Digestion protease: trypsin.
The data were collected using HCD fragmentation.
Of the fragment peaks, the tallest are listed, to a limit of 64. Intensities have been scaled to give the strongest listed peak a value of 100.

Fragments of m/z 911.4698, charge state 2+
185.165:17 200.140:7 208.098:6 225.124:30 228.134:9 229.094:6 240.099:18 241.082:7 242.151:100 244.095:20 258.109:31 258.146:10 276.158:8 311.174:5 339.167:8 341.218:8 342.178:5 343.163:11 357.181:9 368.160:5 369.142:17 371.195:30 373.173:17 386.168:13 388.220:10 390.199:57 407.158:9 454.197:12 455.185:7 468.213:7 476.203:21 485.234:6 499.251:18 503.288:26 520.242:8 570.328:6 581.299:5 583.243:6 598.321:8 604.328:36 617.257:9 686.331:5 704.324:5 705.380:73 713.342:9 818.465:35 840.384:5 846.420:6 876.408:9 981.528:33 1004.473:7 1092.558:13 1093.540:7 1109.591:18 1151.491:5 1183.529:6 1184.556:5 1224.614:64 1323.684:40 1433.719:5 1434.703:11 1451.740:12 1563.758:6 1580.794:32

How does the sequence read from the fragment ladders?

The precursor appears at m/z 911.4698 with charge 2+; its neutral mass is 1820.925 Da.

y ions: C-terminus first, starting mass water plus a proton (19.018):
y2 276.158: +257.140 = a gap consistent with E + K, or R + T
y3 390.199: +114.041 = N
y4 503.288: +113.089 = L/I
y5 604.328: +101.040 = T
y6 705.380: +101.052 = T
y7 818.465: +113.085 = L/I
y8 981.528: +163.063 = Y
y9 1109.591: +128.063 = Q
y10 1224.614: +115.023 = D
y11 1323.684: +99.070 = V
y12 1451.740: +128.056 = Q
y13 1580.794: +129.054 = E
MH+ - last y ion: 241.14 = a gap consistent with L/I + Q

Starting from a proton (1.007), the b series reads from the N-terminus:
b2 242.151: +241.144 = a gap consistent with L/I + Q
b3 371.195: +129.044 = E
b4 499.251: +128.056 = Q
b5 598.321: +99.070 = V
b6 713.342: +115.021 = D
b8 1004.473: +291.131 = a gap consistent with Q + Y

What the steps support is <241.144>EQVDQYLTTLN<257.140>; they leave the rest open. Any L could be I.

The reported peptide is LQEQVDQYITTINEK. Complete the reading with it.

241.144 = LQ (calculated 241.143)
257.140 = EK (calculated 257.138)
Its calculated mass is 1820.916 Da, and the precursor gives 1820.925.

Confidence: near certain
What each peak is: 242.151 [b2]; 705.380 [y6]; 1224.614 [y10]; 390.199 [y3]; 1323.684 [y11]; 604.328 [y5]; 818.465 [y7]; 981.528 [y8]; 1580.794 [y13]; 258.109 [int(QE)]; 225.124 [b2-NH3]; 371.195 [b3]; 503.288 [y4]; 244.095 [int(DQ)]; 240.099 [int(QE-H2O)]; 1109.591 [y9]; 499.251 [b4]; 373.173 [y3-NH3]; 1092.558 [y9-NH3]; 386.168 [int(QEQ)]; 1451.740 [y12]; 343.163 [int(QVD)]; 1434.703 [y12-NH3]; 258.146 [y2-H2O]; 407.158 [int(DQY)]; 228.134 [int(QV)]; 713.342 [b6]; 357.181 [int(EQV)]; 276.158 [y2]; 520.242 [int(DQYI)]; 598.321 [b5]; 339.167 [int(EQV-H2O)]; 200.140 [int(QV-CO)]; 1004.473 [b8]; 1563.758 [y13-NH3]; 485.234 [int(QEQV)]; 846.420 [y14-NH3^2+]; 570.328 [a5]; 581.299 [b5-NH3]; 1433.719 [y12-H2O]; 368.160 [int(QEQ-H2O)]